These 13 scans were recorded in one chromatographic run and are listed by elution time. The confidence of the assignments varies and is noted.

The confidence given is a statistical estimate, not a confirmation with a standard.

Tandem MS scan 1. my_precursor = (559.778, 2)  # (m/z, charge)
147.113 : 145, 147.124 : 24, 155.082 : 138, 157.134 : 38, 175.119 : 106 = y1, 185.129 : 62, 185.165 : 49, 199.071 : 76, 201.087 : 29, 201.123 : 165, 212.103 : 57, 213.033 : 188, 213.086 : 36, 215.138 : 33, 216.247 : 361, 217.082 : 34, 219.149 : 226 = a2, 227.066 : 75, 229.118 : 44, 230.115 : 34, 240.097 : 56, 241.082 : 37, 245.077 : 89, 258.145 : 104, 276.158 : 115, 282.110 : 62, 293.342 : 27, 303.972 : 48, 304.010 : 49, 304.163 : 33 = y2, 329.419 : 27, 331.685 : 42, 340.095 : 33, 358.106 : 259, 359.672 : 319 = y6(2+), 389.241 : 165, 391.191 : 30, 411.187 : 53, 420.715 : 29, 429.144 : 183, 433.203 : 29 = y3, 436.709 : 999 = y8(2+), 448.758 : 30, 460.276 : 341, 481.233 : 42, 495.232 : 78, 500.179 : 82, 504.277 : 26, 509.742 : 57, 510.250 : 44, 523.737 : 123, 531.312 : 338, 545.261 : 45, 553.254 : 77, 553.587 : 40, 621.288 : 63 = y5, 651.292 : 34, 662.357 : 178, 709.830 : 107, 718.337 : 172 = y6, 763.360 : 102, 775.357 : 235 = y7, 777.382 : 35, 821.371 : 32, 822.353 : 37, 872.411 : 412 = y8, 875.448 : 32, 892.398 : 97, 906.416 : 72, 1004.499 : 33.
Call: FVPGPSTEER - confident
Further peaks fit a co-eluting peptide: DLEGSDIDTR/2 at m/z 560.76, with 229.12 (b2), 391.19 (y3), 504.28 (y4), 763.36 (y7), 892.40 (y8)

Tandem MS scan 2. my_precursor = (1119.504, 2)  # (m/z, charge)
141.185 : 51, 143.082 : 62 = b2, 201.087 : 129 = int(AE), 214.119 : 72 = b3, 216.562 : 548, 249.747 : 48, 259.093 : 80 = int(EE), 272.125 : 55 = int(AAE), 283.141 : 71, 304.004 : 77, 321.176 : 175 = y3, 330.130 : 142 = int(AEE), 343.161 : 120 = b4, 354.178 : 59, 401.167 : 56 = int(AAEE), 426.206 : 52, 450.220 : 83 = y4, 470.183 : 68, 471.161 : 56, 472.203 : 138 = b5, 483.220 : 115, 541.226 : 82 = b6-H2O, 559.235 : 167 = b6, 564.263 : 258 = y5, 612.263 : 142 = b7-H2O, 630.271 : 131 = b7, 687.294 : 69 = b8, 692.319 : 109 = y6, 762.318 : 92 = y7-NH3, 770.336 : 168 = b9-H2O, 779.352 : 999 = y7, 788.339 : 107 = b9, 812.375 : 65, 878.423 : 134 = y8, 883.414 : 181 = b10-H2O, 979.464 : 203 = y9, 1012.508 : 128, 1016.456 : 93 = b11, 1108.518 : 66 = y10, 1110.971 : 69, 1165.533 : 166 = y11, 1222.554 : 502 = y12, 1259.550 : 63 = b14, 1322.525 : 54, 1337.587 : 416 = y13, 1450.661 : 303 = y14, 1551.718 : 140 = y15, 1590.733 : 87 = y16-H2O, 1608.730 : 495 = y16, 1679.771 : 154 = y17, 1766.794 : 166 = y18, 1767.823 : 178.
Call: AAAEESAGTLDGGETVSQNESSK - confident

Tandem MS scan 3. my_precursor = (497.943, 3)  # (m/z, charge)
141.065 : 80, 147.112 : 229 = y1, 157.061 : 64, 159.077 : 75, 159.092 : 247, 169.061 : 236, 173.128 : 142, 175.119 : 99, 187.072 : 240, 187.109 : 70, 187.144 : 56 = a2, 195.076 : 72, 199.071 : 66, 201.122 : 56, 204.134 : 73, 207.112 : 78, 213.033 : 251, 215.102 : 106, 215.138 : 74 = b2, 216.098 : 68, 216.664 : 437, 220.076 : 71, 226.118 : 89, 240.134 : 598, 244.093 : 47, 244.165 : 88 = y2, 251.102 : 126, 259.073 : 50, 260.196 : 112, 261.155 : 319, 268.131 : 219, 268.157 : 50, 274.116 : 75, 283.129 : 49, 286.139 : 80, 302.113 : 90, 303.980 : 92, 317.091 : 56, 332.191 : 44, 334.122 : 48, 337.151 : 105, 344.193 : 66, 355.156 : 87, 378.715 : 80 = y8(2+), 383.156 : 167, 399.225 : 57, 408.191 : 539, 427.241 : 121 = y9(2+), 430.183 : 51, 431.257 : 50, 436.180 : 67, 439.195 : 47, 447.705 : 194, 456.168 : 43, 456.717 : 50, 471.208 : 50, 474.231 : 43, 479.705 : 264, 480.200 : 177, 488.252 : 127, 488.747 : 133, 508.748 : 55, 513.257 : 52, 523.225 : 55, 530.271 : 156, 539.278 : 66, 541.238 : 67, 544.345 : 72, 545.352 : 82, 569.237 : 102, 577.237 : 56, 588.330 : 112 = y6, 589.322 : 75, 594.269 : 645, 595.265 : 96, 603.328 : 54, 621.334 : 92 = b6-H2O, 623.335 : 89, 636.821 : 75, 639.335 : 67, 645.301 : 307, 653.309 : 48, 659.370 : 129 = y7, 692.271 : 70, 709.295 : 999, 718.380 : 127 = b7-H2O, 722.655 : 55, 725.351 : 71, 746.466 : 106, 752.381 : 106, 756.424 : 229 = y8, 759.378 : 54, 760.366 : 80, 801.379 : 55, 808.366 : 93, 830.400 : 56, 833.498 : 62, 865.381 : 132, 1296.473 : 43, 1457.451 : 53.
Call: ITHVSTPPAGSVTPK - fairly confident

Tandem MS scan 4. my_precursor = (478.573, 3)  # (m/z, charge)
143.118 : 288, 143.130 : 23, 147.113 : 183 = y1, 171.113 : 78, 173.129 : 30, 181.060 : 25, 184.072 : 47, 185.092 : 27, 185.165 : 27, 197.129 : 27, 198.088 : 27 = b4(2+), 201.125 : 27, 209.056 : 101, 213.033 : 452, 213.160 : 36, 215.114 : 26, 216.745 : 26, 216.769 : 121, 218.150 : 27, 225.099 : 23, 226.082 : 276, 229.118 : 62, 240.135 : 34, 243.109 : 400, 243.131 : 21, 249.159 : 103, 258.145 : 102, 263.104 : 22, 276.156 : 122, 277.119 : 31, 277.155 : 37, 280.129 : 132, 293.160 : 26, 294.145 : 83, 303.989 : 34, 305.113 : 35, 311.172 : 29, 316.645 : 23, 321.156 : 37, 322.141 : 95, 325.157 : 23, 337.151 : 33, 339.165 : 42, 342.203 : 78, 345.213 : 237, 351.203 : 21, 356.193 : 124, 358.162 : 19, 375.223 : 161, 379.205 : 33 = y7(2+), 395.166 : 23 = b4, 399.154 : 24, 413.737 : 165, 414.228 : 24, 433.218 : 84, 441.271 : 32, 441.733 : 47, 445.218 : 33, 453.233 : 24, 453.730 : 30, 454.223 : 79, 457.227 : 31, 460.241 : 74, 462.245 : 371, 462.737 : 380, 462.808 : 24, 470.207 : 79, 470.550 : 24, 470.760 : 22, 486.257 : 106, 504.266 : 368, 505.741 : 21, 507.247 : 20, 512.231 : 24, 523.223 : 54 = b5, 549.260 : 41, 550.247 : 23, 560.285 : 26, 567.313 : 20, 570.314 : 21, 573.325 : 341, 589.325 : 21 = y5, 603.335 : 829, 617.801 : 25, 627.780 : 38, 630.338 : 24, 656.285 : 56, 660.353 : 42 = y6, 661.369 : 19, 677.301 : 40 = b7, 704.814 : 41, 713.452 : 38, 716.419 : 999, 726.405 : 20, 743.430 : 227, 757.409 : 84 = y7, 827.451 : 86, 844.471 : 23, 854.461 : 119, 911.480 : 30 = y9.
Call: AGEHQPGPADDLVK - fairly confident

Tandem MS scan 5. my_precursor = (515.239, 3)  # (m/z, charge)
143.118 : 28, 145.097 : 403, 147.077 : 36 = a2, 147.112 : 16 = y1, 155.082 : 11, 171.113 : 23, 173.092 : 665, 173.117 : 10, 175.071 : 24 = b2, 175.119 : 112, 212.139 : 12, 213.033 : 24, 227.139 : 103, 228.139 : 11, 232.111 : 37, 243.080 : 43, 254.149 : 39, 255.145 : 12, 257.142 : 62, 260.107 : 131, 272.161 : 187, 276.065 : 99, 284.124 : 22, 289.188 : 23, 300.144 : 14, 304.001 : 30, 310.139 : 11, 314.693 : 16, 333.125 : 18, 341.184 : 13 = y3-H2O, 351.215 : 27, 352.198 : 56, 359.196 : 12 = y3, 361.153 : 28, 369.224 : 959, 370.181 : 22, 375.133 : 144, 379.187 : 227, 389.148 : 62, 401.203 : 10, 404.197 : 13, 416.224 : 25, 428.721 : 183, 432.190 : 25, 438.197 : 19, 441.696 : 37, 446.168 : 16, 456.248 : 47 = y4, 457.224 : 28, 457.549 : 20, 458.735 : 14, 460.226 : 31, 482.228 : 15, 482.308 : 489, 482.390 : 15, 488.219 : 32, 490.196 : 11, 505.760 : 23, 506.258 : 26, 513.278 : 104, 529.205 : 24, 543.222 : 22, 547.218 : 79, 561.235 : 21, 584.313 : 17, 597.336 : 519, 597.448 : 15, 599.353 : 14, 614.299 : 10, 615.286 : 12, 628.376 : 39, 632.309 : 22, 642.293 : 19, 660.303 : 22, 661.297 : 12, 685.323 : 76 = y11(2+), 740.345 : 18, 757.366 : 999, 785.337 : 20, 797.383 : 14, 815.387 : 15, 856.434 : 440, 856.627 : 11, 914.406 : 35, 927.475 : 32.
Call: SSPERTDWEPPDK - fairly confident
Further peaks fit a co-eluting peptide: TAVC[Carbamidomethyl]DIPPR/2 at m/z 514.76, with 173.09 (b2), 175.12 (y1), 272.16 (b3), 369.22 (y3), 432.19 (b4), 482.31 (y4), 547.22 (b5), 597.34 (y5), 660.30 (b6), 757.37 (y6), 856.43 (y7), 927.48 (y8)

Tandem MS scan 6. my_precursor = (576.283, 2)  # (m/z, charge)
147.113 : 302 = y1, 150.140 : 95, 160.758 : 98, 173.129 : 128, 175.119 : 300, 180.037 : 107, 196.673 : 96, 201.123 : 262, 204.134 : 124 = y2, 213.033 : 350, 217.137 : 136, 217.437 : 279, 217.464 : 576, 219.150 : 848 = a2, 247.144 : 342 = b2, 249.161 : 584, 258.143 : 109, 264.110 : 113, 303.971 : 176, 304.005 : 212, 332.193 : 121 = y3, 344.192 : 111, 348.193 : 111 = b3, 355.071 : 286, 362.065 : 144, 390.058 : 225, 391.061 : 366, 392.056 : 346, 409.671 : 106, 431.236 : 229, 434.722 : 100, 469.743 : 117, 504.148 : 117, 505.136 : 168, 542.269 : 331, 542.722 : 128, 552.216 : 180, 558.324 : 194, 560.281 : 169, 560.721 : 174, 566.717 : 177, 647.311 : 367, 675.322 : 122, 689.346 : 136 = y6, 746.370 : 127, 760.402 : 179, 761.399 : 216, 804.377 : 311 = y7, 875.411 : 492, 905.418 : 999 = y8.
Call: FVTDIDEQGK - confident

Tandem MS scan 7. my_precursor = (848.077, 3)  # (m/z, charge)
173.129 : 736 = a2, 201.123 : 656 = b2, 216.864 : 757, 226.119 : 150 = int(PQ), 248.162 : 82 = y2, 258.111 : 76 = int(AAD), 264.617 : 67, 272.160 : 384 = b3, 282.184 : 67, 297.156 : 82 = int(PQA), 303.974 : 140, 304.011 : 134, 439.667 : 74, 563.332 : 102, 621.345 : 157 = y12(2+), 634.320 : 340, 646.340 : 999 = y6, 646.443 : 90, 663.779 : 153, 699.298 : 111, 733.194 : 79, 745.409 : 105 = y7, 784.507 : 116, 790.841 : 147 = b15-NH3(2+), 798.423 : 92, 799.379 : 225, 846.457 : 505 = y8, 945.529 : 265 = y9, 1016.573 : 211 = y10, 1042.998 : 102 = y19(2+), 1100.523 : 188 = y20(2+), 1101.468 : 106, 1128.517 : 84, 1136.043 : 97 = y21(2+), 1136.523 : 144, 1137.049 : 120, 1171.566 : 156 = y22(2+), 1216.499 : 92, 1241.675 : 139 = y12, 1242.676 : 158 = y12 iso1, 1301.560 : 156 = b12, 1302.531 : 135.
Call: SLAADTNM[Oxidation]QHTDPQAVTVPATETK - fairly confident

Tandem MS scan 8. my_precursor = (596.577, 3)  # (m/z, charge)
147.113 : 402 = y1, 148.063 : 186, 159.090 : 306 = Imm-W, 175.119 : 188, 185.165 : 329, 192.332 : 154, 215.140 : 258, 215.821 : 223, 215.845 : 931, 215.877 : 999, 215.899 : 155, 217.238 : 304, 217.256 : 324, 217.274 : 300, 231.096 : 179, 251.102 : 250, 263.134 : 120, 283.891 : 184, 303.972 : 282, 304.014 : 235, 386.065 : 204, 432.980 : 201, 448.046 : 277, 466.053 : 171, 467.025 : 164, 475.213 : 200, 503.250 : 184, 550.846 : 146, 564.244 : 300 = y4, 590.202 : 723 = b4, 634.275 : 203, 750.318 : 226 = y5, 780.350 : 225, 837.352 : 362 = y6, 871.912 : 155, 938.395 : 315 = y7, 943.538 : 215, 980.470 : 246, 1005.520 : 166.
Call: HYC[Carbamidomethyl]EPYTSWC[Carbamidomethyl]QEK - confident

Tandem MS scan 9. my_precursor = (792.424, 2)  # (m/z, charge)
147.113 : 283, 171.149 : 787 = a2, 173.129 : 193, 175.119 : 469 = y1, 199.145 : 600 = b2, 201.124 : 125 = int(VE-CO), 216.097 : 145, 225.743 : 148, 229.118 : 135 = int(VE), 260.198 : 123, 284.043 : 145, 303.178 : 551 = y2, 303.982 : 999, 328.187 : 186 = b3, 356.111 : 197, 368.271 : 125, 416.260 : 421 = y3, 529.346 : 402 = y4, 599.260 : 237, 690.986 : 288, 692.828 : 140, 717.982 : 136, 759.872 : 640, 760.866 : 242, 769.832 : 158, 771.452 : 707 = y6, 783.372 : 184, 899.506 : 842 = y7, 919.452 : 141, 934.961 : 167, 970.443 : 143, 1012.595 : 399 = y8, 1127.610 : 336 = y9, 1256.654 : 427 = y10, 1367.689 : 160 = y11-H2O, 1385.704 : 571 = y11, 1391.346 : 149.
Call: VVEEDLQNQLLQR - confident

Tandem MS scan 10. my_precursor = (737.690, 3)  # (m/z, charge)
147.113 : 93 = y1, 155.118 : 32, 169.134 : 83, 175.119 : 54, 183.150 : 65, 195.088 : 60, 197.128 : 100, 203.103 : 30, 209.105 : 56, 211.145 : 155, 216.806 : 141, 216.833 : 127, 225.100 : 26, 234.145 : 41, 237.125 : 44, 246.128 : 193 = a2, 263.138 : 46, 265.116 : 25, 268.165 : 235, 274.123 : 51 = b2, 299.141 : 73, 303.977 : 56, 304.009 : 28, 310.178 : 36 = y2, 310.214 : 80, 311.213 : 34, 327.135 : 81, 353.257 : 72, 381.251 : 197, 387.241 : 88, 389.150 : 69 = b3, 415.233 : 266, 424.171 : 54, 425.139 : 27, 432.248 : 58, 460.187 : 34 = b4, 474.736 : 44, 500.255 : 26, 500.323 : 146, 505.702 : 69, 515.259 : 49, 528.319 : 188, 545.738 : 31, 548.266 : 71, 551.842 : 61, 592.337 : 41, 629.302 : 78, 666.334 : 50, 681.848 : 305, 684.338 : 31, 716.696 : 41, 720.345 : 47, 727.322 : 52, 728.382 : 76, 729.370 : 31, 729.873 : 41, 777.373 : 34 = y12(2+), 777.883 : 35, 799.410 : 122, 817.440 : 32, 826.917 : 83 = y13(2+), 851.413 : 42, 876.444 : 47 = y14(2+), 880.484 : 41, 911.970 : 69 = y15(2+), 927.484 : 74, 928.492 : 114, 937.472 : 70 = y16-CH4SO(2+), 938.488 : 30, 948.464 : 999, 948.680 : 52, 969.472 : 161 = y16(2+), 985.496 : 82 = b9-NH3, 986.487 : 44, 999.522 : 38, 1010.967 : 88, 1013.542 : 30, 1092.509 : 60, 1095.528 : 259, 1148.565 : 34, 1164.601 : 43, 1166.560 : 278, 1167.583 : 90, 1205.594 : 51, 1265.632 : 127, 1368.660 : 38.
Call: C[Carbamidomethyl]LDAVVSTRHEM[Oxidation]LPEFYK - fairly confident
Further peaks fit a co-eluting peptide: IPVAFPSGDASSLSK/2 at m/z 738.39, with 211.15 (b2), 234.15 (y2), 310.21 (b3), 381.25 (b4), 528.32 (b5), 851.41 (y9), 948.46 (y10), 1095.53 (y11)

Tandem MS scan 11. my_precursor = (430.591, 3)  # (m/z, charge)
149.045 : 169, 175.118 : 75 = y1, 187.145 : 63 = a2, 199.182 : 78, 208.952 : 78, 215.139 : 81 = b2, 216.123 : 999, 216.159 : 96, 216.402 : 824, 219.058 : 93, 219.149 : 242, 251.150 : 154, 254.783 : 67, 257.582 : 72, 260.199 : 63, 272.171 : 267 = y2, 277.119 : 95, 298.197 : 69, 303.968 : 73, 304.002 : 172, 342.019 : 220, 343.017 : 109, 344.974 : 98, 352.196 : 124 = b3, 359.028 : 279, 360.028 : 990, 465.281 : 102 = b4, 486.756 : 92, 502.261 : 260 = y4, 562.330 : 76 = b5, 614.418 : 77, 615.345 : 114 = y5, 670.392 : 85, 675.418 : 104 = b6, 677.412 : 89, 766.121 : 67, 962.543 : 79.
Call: TLHIPILTEPR - confident

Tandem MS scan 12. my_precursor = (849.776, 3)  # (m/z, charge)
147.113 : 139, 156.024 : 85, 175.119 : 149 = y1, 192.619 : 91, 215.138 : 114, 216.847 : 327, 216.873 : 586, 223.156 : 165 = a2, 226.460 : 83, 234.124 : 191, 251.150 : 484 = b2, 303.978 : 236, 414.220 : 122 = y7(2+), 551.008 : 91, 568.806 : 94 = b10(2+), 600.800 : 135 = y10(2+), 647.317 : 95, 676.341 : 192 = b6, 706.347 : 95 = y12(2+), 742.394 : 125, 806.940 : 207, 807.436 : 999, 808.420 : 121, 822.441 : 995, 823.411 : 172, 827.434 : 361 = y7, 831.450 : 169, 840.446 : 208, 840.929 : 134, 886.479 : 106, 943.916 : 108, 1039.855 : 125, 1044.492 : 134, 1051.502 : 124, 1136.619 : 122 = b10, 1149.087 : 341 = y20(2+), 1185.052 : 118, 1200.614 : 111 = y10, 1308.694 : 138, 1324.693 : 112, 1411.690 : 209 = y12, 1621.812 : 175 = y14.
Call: LHPEAQHLPLPNPFEPGQEQLR - fairly confident

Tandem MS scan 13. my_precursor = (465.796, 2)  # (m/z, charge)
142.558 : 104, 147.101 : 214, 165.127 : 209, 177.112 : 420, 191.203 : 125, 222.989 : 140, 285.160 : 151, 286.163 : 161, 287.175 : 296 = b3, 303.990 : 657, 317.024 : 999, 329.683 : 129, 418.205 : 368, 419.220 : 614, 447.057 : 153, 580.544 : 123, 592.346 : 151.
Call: KASRLLSR - tentative

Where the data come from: The sample material stems from Bos taurus. Sample details: material: hypothalamic arcuate nucleus. Proteolysis was carried out with trypsin. Fragment spectra were generated by HCD and measured on Q Exactive HF.